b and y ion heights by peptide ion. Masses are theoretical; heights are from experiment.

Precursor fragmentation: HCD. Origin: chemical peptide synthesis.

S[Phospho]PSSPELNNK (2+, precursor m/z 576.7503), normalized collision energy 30
147.113 17% y1
261.156 12% y2
265.058 19% b2
352.090 4% b3
357.693 19% y6^2+
375.199 16% y3
401.209 6% y7^2+
439.122 3% b4
488.283 16% y4
493.251 11% y9^2+
617.325 8% y5
714.378 100% y6
801.410 72% y7
888.442 15% y8

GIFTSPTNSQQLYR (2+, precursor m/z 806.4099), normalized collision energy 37
171.113 23% b2
175.119 16% y1
318.181 9% b3
338.182 12% y2
419.229 3% b4
451.266 9% y3
553.783 10% y9^2+
579.325 8% y4
597.299 1% y10^2+
707.383 8% y5
794.416 16% y6
908.458 18% y7
1009.506 18% y8
1106.559 100% y9
1193.591 33% y10
1294.639 20% y11
1441.707 4% y12

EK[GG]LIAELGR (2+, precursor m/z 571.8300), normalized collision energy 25
175.119 6% y1
232.140 19% y2
345.224 25% y3
372.188 25% b2
474.267 27% y4
485.272 19% b3
507.309 9% y8^2+
545.304 100% y5
598.356 8% b4
658.388 70% y6
669.393 4% b5
771.472 87% y7
798.436 3% b6
911.520 3% b7

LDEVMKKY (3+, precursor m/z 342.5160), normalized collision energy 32
182.081 38% y1
229.118 12% b2
285.159 4% y4^2+
310.176 100% y2
334.694 12% y5^2+
358.161 3% b3
399.215 4% y6^2+
438.271 45% y3
456.728 8% y7^2+
457.229 6% b4
569.312 41% y4
668.380 23% y5

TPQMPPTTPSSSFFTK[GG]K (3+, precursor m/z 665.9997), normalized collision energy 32
147.113 47% y1
199.108 22% b2
327.166 23% b3
389.251 50% y2
458.207 61% b4
490.298 60% y3
555.260 32% b5
571.796 70% y9^2+
622.320 15% y10^2+
637.367 100% y4
652.312 12% b6
753.360 28% b7
769.896 26% y13^2+
784.435 51% y5
854.408 78% b8
871.467 47% y6
958.499 34% y7
1045.531 51% y8
1142.584 49% y9

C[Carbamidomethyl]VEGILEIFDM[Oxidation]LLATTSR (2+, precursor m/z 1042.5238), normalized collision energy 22
175.119 4% y1
260.106 16% b2
262.151 12% y2
363.199 40% y3
389.149 17% b3
446.170 31% b4
464.246 66% y4
535.283 71% y5
559.254 52% b5
648.367 27% y6
672.339 32% b6
761.452 7% y7
801.381 41% b7
908.487 14% y8
912.974 30% y16^2+
914.465 54% b8
1023.514 39% y9
1061.534 15% b9
1170.582 100% y10
1283.666 56% y11
1323.596 5% b11
1412.709 63% y12
1436.680 18% b12
1525.793 85% y13
1549.764 32% b13
1620.801 22% b14
1695.899 21% y15
1824.941 7% y16

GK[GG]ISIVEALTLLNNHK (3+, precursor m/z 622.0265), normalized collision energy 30
147.113 17% y1
284.172 11% y2
300.167 51% b2
313.174 4% y5^2+
356.721 5% b6^2+
369.716 9% y6^2+
398.215 11% y3
413.251 39% b3
420.240 19% y7^2+
421.243 12% b7^2+
456.761 10% b8^2+
476.782 12% y8^2+
500.283 18% b4
512.258 35% y4
563.827 5% b10^2+
576.822 12% y10^2+
613.367 37% b5
625.342 76% y5
626.356 43% y11^2+
682.898 10% y12^2+
712.435 18% b6
726.414 52% y13^2+
738.426 58% y6
782.956 58% y14^2+
839.473 100% y7
841.478 29% b7
912.515 39% b8
952.557 38% y8
1023.595 32% y9
1025.599 13% b9
1126.647 6% b10
1152.637 28% y10
1251.706 9% y11

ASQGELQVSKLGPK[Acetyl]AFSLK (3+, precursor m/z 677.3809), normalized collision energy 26
147.113 3% y1
159.076 7% b2
347.229 2% y3
416.750 8% y7^2+
445.261 6% y8^2+
473.199 3% b5
501.803 3% y9^2+
565.334 3% y5
565.850 5% y10^2+
599.825 2% b12^2+
609.366 18% y11^2+
658.900 21% y12^2+
722.930 27% y13^2+
779.472 34% y14^2+
813.410 4% b8
832.493 13% y7
843.993 15% y15^2+
872.504 100% y16^2+
889.514 19% y8
936.533 22% y17^2+
980.049 5% y18^2+
1002.598 8% y9
1130.693 1% y10
1217.725 4% y11

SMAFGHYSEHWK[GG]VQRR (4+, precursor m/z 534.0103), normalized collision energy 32
175.119 9% y1
219.080 21% b2
290.117 4% b3
375.213 1% y7^3+
493.786 6% y6^2+
501.592 2% y10^3+
547.278 52% y11^3+
562.315 12% y7^2+
566.285 54% y12^3+
615.308 53% y13^3+
626.837 6% y8^2+
638.987 96% y14^3+
670.353 50% y9^2+
682.667 9% y15^3+
751.884 100% y10^2+
820.414 18% y11^2+
848.924 57% y12^2+
922.459 7% y13^2+
957.977 2% y14^2+

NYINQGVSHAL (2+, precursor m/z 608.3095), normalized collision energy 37
132.102 10% y1
203.139 7% y2
278.114 100% b2
340.198 66% y3
391.198 48% b3
413.214 7% y8^2+
427.230 69% y4
526.298 10% y5
583.320 45% y6
711.378 10% y7
789.389 3% b7
825.421 59% y8
938.505 34% y9

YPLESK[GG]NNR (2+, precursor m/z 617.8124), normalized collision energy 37
175.119 8% y1
261.123 18% b2
289.162 5% y2
366.691 1% y5^2+
374.207 4% b3
403.205 10% y3
487.754 4% y7^2+
503.250 3% b4
536.281 30% y8^2+
645.343 11% y4
732.375 65% y5
861.417 100% y6
974.501 92% y7
1071.554 25% y8

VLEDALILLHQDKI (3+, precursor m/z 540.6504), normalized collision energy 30
132.102 10% y1
213.160 60% b2
260.197 12% y2
320.674 3% y5^2+
342.202 5% b3
375.224 6% y3
377.216 3% y6^2+
433.758 10% y7^2+
457.229 2% b4
490.300 14% y8^2+
503.282 16% y4
528.266 4% b5
546.842 13% y9^2+
582.361 16% y10^2+
639.874 37% y11^2+
640.341 56% y5
641.350 16% b6
704.396 100% y12^2+
753.425 35% y6
754.435 15% b7
760.938 44% y13^2+
866.509 64% y7
867.519 28% b8
979.594 40% y8
980.603 19% b9
1092.678 10% y9
1163.715 3% y10
1278.742 4% y11

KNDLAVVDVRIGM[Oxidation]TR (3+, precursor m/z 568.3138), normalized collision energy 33
175.119 7% y1
243.145 4% b2
276.167 1% y2
358.172 5% b3
424.742 100% y7^2+
471.256 2% b4
480.223 1% y4
482.256 1% y8^2+
531.790 3% y9^2+
542.293 2% b5
581.324 6% y10^2+
593.308 2% y5
616.843 14% y11^2+
673.385 10% y12^2+
730.898 13% y13^2+
787.920 22% y14^2+
855.457 6% b8